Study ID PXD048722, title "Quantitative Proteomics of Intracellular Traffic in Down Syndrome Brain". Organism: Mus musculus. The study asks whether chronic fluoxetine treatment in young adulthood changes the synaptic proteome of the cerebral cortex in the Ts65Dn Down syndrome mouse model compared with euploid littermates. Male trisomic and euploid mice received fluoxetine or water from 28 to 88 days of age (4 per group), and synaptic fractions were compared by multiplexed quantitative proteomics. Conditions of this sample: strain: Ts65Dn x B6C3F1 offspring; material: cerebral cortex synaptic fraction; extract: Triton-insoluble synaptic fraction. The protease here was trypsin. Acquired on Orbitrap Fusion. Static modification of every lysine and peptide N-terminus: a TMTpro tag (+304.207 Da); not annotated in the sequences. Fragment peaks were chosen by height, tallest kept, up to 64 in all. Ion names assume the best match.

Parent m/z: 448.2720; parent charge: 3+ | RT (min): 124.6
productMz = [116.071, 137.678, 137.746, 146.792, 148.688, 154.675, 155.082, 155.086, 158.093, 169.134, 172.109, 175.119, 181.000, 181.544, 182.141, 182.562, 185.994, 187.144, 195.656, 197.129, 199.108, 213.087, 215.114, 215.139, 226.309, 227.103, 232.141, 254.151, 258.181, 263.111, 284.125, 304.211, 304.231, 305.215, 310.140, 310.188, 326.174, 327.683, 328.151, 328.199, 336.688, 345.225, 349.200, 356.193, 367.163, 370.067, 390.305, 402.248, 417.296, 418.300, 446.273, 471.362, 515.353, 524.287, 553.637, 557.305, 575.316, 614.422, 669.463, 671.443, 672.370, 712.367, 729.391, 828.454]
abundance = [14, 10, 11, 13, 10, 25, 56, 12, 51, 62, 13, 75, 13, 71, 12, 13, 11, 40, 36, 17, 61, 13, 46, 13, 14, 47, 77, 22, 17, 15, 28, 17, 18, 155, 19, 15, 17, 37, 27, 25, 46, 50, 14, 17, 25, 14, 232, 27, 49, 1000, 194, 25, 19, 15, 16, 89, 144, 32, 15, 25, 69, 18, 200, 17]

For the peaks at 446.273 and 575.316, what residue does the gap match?
Difference 129.043, in line with glutamate (E) (residue mass 129.043).

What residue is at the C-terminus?
Arginine, i.e. R.

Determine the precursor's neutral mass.
First m/z − 1.00728, then × 3: 1341.794 Da.

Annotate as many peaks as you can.
175.119,y1
232.141,y2
345.225,y3
446.273,y4
575.316,y5
672.370,y6
336.688,y6++
729.391,y7
828.454,y8
418.300,b1
515.353,b2
614.422,b3
671.443,b4
158.093,y1-NH3
215.114,y2-NH3
328.199,y3-NH3
557.305,y5-H2O
327.683,y6-H2O++
712.367,y7-NH3
356.193,y7-H2O++
390.305,a1
155.082,int GP
169.134,int PV-CO
187.144,int TL-CO
197.129,int PV
199.108,int PE-CO
215.139,int TL
227.103,int PE
254.151,int PVG
284.125,int GPE
310.140,int PET-H2O
328.151,int PET
305.215,intact tag

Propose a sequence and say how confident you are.
IPVGPETLGR
Est. probability: 99%
Alternative assignments: -

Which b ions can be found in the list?
b1, b2, b3 and b4.

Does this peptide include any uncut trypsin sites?
Missed cleavages: none.